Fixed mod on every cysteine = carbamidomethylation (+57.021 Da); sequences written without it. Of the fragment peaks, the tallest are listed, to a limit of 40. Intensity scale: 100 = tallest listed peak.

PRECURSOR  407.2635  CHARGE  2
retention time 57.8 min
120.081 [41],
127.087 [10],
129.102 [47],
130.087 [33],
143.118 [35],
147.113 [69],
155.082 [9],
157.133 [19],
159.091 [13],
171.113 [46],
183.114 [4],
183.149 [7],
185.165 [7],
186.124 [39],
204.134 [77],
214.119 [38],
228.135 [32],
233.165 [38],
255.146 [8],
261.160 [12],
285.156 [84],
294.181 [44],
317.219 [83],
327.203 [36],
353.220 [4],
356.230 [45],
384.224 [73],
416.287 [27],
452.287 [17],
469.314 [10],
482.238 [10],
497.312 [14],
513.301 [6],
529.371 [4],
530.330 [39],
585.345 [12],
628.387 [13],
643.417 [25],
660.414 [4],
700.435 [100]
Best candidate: LGLNVIGK [almost certain, 99%]
Modified residues: none; Elemental formula: C37H68N10O10; Error: +0.6 ppm; Intensity explained: 74%; From protein: Acetyl-CoA C-acetyltransferase (A0A3Q7I756); Residues the ladder does not order: none
Assigned peaks: y1 +K 147.11 | y2 +G 204.13 | y3 +I 317.22 | y4 +V 416.29 | y5 +N 530.33 | y6 +L 643.42 | y7 +G 700.44 | b2 +LG 171.11 | b5 +LNV 497.31 | y1-H2O 129.10 | y1-NH3 130.09 | y2-H2O 186.12 | y5-NH3 513.30 | a2 143.12 | a5 469.31 | int. NV 214.12 | int. LN 228.14 | int. GLN 285.16 | int. LNV 327.20 | int. GLNV 384.22

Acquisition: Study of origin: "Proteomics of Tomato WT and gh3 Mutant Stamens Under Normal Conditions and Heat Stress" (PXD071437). The analysed material came from Solanum lycopersicum. Experimental condition: strain: Micro-Tom; material: stamens from 10 mm floral buds. Digestion of the proteins employed trypsin. Analysis was carried out on Q Exactive.